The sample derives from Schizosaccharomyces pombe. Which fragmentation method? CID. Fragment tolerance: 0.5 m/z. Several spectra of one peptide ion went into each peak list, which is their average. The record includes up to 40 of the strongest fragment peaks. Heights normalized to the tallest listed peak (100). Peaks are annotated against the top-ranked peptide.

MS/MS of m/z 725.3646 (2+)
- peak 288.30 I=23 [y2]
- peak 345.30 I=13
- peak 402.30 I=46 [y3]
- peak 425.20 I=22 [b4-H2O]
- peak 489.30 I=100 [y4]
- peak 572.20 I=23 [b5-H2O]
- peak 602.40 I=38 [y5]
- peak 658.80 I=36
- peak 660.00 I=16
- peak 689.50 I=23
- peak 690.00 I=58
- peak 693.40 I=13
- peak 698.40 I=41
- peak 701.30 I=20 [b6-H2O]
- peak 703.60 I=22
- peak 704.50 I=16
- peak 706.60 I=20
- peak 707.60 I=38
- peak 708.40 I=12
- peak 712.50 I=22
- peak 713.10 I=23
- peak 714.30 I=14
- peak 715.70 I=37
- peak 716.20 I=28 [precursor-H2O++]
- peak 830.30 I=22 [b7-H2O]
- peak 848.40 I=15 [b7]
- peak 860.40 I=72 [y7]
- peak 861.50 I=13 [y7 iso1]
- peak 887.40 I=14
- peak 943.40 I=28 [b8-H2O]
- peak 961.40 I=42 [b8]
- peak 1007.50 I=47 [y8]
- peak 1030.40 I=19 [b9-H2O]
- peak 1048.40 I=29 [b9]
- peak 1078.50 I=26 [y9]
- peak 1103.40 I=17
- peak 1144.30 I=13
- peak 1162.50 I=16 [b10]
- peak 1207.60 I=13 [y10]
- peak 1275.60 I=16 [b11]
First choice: ELEAFEEISNLR
Posterior probability: 0.99
Formula: C63H100N16O23
Share of listed intensity explained: 59%
Backbone bonds with an ion: 9 of 11
Protein match: Uncharacterized protein C21C3.14c (SPBC21C3.14c, Q9P7L0)
Location: 359-370
Taxon: Schizosaccharomyces pombe